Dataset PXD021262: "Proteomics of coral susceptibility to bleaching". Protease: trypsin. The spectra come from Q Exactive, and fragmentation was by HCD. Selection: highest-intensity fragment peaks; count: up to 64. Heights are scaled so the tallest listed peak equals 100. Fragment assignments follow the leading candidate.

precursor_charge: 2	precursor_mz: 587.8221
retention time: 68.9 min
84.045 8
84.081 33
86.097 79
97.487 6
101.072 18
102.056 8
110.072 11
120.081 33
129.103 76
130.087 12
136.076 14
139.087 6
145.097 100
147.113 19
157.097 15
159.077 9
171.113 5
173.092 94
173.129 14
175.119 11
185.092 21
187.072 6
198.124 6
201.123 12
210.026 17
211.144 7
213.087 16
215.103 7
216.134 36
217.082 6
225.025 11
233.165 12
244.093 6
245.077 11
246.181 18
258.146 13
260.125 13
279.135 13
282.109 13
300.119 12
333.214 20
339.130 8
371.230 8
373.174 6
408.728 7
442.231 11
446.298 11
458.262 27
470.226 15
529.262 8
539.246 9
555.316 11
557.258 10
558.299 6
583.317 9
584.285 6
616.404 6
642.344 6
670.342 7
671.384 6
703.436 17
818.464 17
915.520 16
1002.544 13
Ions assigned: 84.081 immonium K-17 | 86.097 immonium L/I | 145.097 a(2) | 173.092 b(2) | 246.181 y(2) | 258.146 internal-SGL | 260.125 b(3) | 282.109 internal-SPD-18 | 300.119 internal-SPD | 333.214 y(3) | 371.230 internal-SGLL | 373.174 internal-DSGL | 446.298 y(4) | 458.262 y(9)^2 | 470.226 internal-PDSGL | 616.404 y(6) | 703.436 y(7) | 818.464 y(8) | 915.520 y(9) | 1002.544 y(10)
Rank 1: TASPDSGLLSKV
Confidence in the match: 99%
Runners-up: none
Formula: C50H87N13O19 | Calculated monoisotopic mass: 1173.6241 Da | Intensity explained: 49% | Stretches of unproven order: T1-A2, G7-L8, K11-V12